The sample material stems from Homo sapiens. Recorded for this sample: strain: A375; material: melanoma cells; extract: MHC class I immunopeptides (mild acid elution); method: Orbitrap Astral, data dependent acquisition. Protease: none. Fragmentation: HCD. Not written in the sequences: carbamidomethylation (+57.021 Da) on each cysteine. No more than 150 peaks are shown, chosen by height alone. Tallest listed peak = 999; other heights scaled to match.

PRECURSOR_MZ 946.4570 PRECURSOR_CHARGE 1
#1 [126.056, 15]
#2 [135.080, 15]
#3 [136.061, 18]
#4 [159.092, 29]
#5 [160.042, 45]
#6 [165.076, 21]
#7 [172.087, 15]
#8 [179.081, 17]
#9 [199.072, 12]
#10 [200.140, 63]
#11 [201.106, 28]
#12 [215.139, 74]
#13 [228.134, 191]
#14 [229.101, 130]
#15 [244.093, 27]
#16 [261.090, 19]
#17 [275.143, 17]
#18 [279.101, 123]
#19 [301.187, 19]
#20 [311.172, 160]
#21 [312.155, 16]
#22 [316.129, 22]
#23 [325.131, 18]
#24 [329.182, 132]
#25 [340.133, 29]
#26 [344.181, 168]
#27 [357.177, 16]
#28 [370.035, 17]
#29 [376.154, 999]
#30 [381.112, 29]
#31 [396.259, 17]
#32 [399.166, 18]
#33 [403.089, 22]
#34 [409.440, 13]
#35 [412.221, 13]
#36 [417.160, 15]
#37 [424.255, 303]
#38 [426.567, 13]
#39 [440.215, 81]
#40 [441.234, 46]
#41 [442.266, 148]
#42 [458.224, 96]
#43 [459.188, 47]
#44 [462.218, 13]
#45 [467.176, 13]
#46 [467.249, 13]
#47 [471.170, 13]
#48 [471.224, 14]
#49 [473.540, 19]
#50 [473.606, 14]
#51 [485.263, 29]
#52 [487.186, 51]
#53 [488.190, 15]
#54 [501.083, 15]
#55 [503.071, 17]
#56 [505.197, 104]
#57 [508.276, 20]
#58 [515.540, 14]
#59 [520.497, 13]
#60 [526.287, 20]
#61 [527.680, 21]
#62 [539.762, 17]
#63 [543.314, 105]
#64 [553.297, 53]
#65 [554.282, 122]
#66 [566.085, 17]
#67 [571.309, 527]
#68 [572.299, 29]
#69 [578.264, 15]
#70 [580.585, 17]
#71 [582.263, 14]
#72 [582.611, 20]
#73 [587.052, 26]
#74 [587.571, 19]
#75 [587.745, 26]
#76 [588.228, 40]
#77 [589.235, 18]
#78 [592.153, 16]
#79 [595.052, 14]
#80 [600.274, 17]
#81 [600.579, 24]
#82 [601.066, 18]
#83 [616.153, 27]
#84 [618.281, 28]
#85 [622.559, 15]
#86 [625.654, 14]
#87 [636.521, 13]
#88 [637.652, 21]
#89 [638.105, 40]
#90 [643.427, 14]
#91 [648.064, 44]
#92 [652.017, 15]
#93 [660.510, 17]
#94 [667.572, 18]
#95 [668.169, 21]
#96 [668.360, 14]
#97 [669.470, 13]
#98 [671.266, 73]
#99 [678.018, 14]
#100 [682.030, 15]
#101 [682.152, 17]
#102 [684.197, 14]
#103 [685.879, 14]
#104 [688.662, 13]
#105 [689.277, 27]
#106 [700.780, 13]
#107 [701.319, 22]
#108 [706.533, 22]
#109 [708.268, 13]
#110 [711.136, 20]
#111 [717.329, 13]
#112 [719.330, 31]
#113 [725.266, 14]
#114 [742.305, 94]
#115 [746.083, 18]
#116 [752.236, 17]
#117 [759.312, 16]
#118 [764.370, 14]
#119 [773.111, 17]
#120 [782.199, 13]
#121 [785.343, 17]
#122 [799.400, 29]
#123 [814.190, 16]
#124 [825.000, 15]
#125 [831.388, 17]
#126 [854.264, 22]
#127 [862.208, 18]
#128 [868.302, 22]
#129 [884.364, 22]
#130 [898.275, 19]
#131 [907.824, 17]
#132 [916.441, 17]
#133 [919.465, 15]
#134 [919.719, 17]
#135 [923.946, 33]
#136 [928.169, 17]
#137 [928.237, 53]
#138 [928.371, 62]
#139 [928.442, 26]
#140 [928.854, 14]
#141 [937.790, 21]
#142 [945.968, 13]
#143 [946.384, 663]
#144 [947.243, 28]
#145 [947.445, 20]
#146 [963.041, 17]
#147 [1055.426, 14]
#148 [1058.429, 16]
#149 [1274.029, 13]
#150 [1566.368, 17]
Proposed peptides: {"NITLEPME": 0.99}
Error: +2.1 ppm
Matched intensity: 51%
Bonds covered: 6 of 7
Source protein: Lysosomal alpha-mannosidase (MAN2B1, O00754)
Residues: 989-996
Protein's organism: Homo sapiens
Neutral mass: 945.450 Da
Fragment matches: y2 (279.101), y3 (376.154), y4 (505.197), y5 (618.281), y6 (719.330), b2 (228.134), b3 (329.182), b4 (442.266), b5 (571.309), b6 (668.360), b7 (799.400), y2-H2O (261.090), y4-H2O (487.186), y5-H2O (600.274), y6-H2O (701.319), b4-H2O (424.255), b5-H2O (553.297), b5-NH3 (554.282), a2 (200.140), a3 (301.187), a5 (543.314), precursor-H2O (928.442), int. PM-CO (201.106), int. IT (215.139), int. PM (229.101), int. TLE (344.181), int. TLEP (441.234), int. LEPM (471.224), y4-H2O iso1 (488.190)